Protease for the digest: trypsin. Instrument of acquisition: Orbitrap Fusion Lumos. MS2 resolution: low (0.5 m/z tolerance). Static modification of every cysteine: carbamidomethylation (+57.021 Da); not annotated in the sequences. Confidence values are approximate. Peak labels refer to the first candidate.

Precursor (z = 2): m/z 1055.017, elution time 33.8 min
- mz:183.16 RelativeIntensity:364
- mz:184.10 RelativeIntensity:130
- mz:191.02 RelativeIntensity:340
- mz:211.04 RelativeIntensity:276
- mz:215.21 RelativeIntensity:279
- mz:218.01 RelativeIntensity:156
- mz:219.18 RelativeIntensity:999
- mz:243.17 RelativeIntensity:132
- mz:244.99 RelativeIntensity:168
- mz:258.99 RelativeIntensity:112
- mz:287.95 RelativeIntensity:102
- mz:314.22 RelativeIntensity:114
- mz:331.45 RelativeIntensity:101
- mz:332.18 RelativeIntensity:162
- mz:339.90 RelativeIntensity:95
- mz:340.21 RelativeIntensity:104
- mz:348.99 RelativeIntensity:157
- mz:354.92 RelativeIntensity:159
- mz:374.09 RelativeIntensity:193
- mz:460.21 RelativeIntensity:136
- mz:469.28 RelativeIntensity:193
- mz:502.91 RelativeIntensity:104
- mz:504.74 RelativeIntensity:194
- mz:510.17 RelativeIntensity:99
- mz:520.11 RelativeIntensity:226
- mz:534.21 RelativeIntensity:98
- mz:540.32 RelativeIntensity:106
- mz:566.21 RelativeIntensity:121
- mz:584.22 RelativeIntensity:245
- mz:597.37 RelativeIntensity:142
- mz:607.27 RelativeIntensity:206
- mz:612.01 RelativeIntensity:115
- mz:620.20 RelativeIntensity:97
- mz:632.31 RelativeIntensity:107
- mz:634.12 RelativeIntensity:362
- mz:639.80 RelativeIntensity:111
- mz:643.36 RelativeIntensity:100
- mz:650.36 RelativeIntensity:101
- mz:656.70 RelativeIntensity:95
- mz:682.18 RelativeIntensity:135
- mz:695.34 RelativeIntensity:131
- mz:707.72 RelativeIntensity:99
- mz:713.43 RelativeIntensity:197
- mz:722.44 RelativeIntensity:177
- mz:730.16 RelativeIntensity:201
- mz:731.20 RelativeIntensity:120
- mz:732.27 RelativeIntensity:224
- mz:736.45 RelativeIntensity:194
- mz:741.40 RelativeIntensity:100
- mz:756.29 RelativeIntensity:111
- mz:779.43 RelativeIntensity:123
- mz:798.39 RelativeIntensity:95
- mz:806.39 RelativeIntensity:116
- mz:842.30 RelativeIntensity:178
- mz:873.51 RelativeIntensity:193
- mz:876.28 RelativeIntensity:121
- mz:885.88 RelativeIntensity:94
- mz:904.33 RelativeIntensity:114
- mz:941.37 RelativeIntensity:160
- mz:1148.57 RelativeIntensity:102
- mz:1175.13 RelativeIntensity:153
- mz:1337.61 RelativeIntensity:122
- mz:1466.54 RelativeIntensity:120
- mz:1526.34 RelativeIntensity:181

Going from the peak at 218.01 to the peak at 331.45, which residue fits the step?
The residue matching the gap of 113.44 is leucine or isoleucine (L/I), residue mass 113.08.

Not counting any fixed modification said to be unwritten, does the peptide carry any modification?
No, none.

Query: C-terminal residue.
Lysine, symbol K.

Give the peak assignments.
218.01: y2 +AK, 331.45: y3 +I, 460.21: y4 +E, 607.27: y5 +F, 736.45: y6 +E, 1337.61: y11, 1466.54: y12 +E, 219.18: b2 +AF, 332.18: b3 +L, 643.36: b6 +TPL, 191.02: a2, 873.51: a8, 314.22: b3-H2O or y3-NH3

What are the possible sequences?
AFLTPLEEDEEVEFEIAK [very high, 99%]

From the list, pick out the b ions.
b2, b3 and b6.

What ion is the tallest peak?
The peak at m/z 219.18 is the ion b2, which here means the first 2 residues (AF), charge 1+.

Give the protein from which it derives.
Uncharacterized protein (CHLRE_06g258700v5, A0A2K3DMK8), residues 768 to 785.